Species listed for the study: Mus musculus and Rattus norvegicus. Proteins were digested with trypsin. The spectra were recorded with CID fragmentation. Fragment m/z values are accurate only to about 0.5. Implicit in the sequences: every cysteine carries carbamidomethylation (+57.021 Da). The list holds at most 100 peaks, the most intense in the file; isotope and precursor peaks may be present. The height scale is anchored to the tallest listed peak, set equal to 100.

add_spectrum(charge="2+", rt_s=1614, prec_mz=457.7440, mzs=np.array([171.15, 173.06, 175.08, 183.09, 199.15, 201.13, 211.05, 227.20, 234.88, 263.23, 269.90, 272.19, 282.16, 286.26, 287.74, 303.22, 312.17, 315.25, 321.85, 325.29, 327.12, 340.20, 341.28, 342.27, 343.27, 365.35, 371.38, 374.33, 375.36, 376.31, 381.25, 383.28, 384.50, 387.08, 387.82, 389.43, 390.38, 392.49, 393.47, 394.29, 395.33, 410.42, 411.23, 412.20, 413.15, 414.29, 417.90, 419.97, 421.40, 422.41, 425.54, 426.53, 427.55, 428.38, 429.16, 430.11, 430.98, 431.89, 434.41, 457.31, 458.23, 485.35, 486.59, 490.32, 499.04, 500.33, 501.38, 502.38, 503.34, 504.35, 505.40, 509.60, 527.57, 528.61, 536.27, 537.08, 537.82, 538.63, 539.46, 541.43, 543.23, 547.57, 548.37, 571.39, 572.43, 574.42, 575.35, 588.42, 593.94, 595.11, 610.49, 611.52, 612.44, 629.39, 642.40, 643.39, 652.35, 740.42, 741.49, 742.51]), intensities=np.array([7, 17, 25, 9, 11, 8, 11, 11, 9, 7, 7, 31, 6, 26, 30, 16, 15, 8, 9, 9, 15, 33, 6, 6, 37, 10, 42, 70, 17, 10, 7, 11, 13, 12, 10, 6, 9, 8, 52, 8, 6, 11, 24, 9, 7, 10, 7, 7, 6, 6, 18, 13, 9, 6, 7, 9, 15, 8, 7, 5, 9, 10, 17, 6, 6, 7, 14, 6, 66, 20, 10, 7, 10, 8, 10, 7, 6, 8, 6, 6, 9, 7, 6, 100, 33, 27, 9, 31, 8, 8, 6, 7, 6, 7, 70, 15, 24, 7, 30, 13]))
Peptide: unknown
Measured neutral mass: 913.473 Da